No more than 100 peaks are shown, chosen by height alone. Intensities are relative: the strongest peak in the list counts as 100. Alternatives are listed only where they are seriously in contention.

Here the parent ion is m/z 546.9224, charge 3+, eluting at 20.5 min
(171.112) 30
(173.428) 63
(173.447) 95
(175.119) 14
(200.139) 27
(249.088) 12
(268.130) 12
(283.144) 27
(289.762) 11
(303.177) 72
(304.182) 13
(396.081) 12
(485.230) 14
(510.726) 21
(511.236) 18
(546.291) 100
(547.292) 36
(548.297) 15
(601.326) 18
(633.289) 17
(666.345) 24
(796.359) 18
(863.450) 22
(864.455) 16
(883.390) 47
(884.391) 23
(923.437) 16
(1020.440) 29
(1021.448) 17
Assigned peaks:
ion	m/z
b2	171.112
y1	175.119
int(M[Oxidation]T)	249.088
y2	303.177
y2 iso1	304.182
y8++	510.726
y5	633.289
y6	796.359
y7	883.390
y7 iso1	884.391
y8	1020.440
y8 iso1	1021.448
Candidates, best first:
1) GLM[Oxidation]TTVHSYTNDQR (confidence 0.99)
Mods: oxidation on M3
Formula: C67H107N21O25S
Monoisotopic mass: 1637.7468 Da
Precursor mass error: -0.9 ppm
Matched intensity: 37%
Backbone bonds with an ion: 7 of 13
Protein: Glyceraldehyde-3-phosphate dehydrogenase (gapB, Q186X6)
Protein's organism: Clostridioides difficile
Stretches of unproven order: G1-L2, M3-V6, T10-D12

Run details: The origin of the sample is Clostridioides difficile 630. Experimental condition: strain: 630; material: cell lysate; extract: RNA-bait pull-down eluate (streptavidin beads). Digestion was done with trypsin. The fragmentation method was HCD, and the measurements were made on Orbitrap Fusion.